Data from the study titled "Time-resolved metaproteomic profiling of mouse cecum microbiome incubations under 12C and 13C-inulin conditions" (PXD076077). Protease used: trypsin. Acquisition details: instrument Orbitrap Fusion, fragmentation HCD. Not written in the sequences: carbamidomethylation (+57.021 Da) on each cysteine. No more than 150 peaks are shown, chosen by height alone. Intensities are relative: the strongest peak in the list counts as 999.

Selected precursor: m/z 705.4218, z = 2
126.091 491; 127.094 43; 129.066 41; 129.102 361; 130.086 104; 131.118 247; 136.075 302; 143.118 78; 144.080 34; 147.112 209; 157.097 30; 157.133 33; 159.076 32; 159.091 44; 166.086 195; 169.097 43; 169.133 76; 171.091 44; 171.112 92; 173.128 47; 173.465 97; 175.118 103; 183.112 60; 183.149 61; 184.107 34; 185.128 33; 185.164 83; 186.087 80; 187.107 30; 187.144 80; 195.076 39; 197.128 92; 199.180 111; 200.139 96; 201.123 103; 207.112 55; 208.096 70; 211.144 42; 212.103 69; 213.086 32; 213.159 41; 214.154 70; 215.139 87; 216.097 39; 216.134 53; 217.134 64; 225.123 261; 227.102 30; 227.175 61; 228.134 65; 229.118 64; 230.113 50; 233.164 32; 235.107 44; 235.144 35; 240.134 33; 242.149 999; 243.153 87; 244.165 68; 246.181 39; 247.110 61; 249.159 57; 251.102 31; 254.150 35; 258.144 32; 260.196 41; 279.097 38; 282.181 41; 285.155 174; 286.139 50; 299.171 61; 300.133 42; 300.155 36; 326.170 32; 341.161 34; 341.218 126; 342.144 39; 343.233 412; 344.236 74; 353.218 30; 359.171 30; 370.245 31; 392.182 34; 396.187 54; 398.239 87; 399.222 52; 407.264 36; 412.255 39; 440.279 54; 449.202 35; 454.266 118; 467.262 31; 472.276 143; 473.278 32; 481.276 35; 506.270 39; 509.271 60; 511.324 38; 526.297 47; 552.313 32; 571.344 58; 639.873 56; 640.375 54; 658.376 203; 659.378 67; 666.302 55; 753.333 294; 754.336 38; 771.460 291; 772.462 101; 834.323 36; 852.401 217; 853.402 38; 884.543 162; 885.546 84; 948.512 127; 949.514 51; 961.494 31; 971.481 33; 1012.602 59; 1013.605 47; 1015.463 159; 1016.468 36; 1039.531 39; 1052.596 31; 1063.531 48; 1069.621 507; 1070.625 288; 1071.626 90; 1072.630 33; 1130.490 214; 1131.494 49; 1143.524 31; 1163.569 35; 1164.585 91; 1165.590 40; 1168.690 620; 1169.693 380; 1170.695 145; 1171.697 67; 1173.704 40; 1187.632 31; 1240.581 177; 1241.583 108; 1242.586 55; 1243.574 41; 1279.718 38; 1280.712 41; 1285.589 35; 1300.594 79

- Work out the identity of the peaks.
  147.11 is y1, 246.18 is y2, 343.23 is y3, 472.28 is y4, 571.34 is y5, 658.38 is y6, 771.46 is y7, 884.54 is y8, 1012.60 is y9, 1069.62 is y10, 1168.69 is y11, 242.15 is b2, 341.22 is b3, 398.24 is b4, 526.30 is b5, 129.10 is y1-H2O, 130.09 is y1-NH3, 454.27 is y4-H2O, 1052.60 is y10-NH3, 1279.72 is y12-NH3, 639.87 is y12-H2O++, 225.12 is b2-NH3, 509.27 is b5-NH3, 214.15 is a2, 370.25 is a4, 157.10 is VG internal, 169.10 is SV-H2O internal, 169.13 is PV-CO internal, 173.13 is LS-CO internal, 183.11 is LS-H2O internal, 186.09 is GQ internal, 187.11 is SV internal, 197.13 is PV internal, 199.18 is IL-CO internal, 200.14 is QV-CO internal, 201.12 is LS internal, 227.10 is EP internal, 227.18 is IL internal, 228.13 is QV internal, 229.12 is VE internal, 285.16 is QVG internal, 299.17 is GQI internal, 326.17 is VEP internal, 412.26 is GQIL internal, 243.15 is b2 13C, 344.24 is y3 13C, 473.28 is y4 13C, 640.38 is y12-H2O++ 13C, 659.38 is y6 13C, 772.46 is y7 13C, 885.55 is y8 13C, 1013.61 is y9 13C, 1070.63 is y10 13C, 1071.63 is y10 13C2, 1072.63 is y10 13C3, 1169.69 is y11 13C, 1170.70 is y11 13C2, 1171.70 is y11 13C3, 1280.71 is y12-NH3 13C

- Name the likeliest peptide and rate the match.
  IQVGQILSVEPVK
Confidence in the match: 99%

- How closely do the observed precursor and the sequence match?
  The mass error is +0.1 ppm, as the calculated m/z is 705.4218.

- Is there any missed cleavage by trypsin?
  Zero.

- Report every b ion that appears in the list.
  b2, b3, b4 and b5.